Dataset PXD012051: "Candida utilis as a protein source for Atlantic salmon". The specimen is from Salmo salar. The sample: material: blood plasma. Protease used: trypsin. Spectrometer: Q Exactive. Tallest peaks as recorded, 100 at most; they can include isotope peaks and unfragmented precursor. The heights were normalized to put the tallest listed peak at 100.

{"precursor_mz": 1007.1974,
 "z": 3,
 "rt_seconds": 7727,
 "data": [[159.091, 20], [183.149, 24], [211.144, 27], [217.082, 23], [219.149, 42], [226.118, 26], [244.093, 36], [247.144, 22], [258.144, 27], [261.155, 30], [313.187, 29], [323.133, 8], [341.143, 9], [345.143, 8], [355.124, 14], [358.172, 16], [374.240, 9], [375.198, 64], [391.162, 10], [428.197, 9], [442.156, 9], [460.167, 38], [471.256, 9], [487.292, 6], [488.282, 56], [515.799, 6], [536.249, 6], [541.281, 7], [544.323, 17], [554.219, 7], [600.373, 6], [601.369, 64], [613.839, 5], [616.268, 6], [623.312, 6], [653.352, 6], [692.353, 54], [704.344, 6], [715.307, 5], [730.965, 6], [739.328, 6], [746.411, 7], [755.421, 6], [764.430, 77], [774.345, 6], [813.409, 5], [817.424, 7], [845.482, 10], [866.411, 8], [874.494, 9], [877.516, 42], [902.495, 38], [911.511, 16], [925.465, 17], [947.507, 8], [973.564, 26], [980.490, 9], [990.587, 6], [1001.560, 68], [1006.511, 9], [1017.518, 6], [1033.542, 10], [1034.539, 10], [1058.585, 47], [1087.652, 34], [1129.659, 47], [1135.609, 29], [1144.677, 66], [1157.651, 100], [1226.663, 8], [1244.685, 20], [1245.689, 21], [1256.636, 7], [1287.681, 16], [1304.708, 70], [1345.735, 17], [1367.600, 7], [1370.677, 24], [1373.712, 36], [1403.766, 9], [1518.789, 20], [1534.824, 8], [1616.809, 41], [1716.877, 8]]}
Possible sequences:
* VFSMARPLVGVSEQDVC(cam)GPLLYLLNNK, 0.99
Molecular formula: C135H219N35O39S2
Calculated mass: 3018.5671 Da
Precursor error: +1.1 ppm
Share of listed intensity explained: 76%
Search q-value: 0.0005
Protein: Venom factor isoform X1 (LOC106592053, A0ABM3DZ83)
Residues: 1187-1213
Taxon: Salmo salar
Precursor neutral mass: 3018.570 Da
Peak identities: b11 at 1157.65, y6 at 764.43, y11 at 1304.71, b9 at 1001.56, y10 at 1144.68, y3 at 375.20, y5 at 601.37, y4 at 488.28, b6 at 692.35, a11 at 1129.66, b10 at 1058.59, y7 at 877.52, a2 at 219.15, b15 at 1616.81, b8 at 902.50, int(SEQD) at 460.17, b13 at 1373.71, int(QD) at 244.09, y9 at 1087.65, y2 at 261.16, int(PL) at 211.14, y8-NH3 at 973.56, int(PL-CO) at 183.15, int(SE) at 217.08, b2 at 247.14, b12 iso1 at 1245.69, b12 at 1244.69, y13 at 1518.79, a13 at 1345.74, y9²⁺ at 544.32, y3-NH3 at 358.17, y11-NH3 at 1287.68, y12 at 1403.77, int(C(cam)GPL) at 428.20, a8 at 874.49, y4-NH3 at 471.26, int(SEQ) at 345.14, b12-H2O at 1226.66, y8 at 990.59, y8-NH3²⁺ at 487.29, b5 at 536.25, int(PLLYL) at 600.37, b12-H2O²⁺ at 613.84